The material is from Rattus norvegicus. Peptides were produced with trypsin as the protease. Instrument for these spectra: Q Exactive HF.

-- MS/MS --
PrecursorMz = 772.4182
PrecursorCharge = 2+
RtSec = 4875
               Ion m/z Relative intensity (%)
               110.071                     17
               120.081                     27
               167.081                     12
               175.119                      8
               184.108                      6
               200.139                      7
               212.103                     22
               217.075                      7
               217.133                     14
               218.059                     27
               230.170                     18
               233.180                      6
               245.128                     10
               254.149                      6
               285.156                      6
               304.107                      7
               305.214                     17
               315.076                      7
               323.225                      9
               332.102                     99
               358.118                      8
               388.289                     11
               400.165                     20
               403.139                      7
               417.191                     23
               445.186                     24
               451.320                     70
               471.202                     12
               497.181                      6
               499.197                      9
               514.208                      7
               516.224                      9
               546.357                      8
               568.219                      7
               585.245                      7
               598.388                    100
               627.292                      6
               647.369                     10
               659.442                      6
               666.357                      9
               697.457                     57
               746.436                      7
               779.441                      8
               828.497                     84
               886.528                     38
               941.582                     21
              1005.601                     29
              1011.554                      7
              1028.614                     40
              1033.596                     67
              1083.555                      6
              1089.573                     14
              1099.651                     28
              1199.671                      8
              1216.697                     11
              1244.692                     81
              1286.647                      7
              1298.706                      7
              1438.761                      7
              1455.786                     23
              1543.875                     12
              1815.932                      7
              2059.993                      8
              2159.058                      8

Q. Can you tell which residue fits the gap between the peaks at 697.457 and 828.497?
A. They sit 131.040 apart, and that matches methionine (M) (residue mass 131.040).

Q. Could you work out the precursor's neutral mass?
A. It is 1542.822 Da, since (m/z − 1.00728) × 2 gives that value.

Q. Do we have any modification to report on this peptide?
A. Yes, report carbamidomethylation on C1 and a TMTpro tag on K11.

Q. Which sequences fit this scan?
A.
1) C[Carbamidomethyl]GNIASIMVFK[TMTpro] 99%

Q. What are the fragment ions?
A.
120.081,imm(F)
218.059,b2
285.156,internal GNI
304.107,a3
305.214,whole tag
315.076,b3-NH3
332.102,b3
417.191,a4
445.186,b4
451.320,y1
499.197,b5-NH3
516.224,b5
585.245,b6-H2O
598.388,y2
697.457,y3
828.497,y4
941.582,y5
1028.614,y6
1099.651,y7

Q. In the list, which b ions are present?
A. b2, b3, b4 and b5.

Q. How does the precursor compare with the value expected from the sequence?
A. Calc. m/z 772.4184, error -0.3 ppm.

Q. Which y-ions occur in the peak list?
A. y1, y2, y3, y4, y5, y6 and y7.